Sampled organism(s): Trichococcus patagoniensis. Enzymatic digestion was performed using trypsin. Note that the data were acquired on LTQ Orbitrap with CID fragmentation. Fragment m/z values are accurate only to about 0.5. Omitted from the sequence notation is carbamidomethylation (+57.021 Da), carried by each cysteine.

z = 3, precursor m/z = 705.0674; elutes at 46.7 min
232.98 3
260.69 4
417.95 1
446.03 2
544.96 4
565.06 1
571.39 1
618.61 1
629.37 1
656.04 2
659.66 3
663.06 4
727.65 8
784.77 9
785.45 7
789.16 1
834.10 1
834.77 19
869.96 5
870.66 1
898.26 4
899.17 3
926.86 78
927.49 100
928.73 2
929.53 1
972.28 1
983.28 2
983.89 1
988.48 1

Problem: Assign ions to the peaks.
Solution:
  663.06 y13++
  727.65 y14++
  784.77 y15++
  869.96 y17++
  898.26 y18++
  927.49 y19++
  260.69 b2
  544.96 b6
  232.98 a2
  834.77 b16++ or y16++

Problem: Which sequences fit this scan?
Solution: FIGGAVDEPVRPFVAILGGAK - 0.99